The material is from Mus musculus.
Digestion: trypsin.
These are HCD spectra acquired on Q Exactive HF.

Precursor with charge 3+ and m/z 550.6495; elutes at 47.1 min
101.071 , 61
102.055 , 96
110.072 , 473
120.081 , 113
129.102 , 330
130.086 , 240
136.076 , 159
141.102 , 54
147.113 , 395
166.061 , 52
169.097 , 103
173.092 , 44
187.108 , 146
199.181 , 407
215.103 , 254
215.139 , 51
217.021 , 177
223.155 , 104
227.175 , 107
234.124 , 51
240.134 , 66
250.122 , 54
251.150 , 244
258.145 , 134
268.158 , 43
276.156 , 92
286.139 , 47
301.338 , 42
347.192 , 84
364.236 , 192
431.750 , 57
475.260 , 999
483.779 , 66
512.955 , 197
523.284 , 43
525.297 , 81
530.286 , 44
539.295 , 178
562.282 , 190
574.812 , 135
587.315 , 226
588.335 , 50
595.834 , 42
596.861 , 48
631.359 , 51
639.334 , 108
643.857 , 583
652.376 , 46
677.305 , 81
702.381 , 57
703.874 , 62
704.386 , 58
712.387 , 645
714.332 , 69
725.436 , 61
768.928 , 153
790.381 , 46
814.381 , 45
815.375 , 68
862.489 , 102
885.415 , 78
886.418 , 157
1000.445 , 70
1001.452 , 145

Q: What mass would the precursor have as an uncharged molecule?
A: Multiplying (m/z − 1.00728) by 3 gives a neutral mass of 1648.927 Da.

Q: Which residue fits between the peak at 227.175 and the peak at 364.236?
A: Observed 137.061, residue mass 137.059, matched to histidine (H).

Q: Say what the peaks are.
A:
- immonium Q, 101.071
- immonium E, 102.055
- immonium H, 110.072
- y1-H2O, 129.102
- y1-NH3, 130.086
- y1, 147.113
- a2, 199.181
- LH-CO internal, 223.155
- b2, 227.175
- LH internal, 251.150
- y2-H2O, 258.145
- y2, 276.156
- y3, 347.192
- b3, 364.236
- y12+++, 475.260
- y13+++, 512.955
- y9++, 523.284
- y5, 562.282
- y10++, 587.315
- y11++, 643.857
- b11++, 652.376
- y6, 677.305
- y12-NH3++, 703.874
- y12++, 712.387
- y13++, 768.928

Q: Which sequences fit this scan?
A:
1) ILHLQRVIDSQAEK, probability 0.99